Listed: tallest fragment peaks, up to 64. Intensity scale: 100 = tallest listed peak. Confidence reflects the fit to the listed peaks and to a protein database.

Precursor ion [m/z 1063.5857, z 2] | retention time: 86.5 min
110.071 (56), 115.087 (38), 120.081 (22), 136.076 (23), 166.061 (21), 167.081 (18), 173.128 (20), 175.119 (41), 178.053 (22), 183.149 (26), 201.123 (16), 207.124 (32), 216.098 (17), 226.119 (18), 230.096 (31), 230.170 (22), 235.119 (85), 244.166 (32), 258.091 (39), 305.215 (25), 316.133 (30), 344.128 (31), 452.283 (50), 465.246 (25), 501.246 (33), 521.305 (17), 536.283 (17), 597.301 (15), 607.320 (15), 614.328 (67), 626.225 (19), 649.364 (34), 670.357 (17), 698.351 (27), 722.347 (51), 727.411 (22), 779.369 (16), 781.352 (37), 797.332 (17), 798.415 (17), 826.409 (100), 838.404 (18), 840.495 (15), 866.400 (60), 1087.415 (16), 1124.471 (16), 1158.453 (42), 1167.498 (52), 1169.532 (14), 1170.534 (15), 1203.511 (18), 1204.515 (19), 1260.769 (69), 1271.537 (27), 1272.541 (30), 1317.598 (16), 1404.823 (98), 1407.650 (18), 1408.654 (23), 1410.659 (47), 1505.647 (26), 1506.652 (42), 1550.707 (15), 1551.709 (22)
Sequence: [TMTpro]-C[Carbamidomethyl]AADGSPPLLLLPENVR, 99%
Formula: C87[13C]7H157N23[15N]2O28S; Theoretical neutral mass: 2125.1526 Da; Mass error: +2.0 ppm; Bond coverage: 10 of 16; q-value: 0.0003; Measured neutral mass: 2125.157 Da
Annotation: 175.12: y1+; 305.22: tag ion; 465.25: b1+; 536.28: b2+; 597.30: y5-NH3+; 607.32: b3+; 614.33: y5+; 722.35: b4+; 727.41: y6+; 779.37: b5+; 838.40: a6+; 840.50: y7+; 866.40: b6+; 1260.77: y11+; 1404.82: y13+

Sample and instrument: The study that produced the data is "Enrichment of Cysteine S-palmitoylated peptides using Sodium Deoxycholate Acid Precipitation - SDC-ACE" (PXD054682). Species listed for the study: Acyrthosiphon pisum and Mus musculus. Sample details: material: tissue membrane protein fraction (pooled TMT mix of six tissues); tmt channels: kidney, heart, brain, liver, brown adipose tissue, white adipose tissue (2 replicates each), tissue mixture; extract: SDC-ACE enriched de-palmitoylated peptides; method: TMTpro labelling, high pH RP fractionation, Orbitrap Exploris 480, HCD; fraction: high pH fraction 05. The peptides come from proteins digested with trypsin. MS2 fragmentation method: HCD.